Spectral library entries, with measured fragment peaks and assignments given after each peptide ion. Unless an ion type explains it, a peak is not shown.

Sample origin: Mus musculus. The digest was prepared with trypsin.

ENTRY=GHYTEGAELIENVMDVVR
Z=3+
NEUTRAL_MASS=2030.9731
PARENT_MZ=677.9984
#Ion m/z,Abundance,label
845.341,999,b8
619.322,907,y5
961.476,807,y8
958.426,670,b9
832.434,619,y7
175.119,435,y1
373.256,352,y3
488.281,349,y4
718.392,285,y6
716.297,277,b7
101.071,271,int GA-CO
944.452,243,y8-NH3
102.055,210,imm E
1074.560,199,y9
110.071,184,imm H
195.088,169,b2
358.149,161,b3
199.181,159,int LI-CO
943.465,159,y8-H2O
136.076,153,imm Y
243.134,120,int EL
940.414,118,b9-H2O
1071.511,115,b10
815.409,109,y7-NH3
588.237,109,b5
930.428,105,a9
274.187,104,y2
215.139,104,int EL-CO
226.081,96,int EN-H2O
227.175,90,int LI
827.331,88,b8-H2O
479.717,70,b9++
244.092,69,int EN
423.175,67,b8++
346.143,64,int VMD
129.066,62,int GA
459.197,59,b4
570.231,57,b5-H2O
1200.553,54,b11
ID confidence: very high, 99%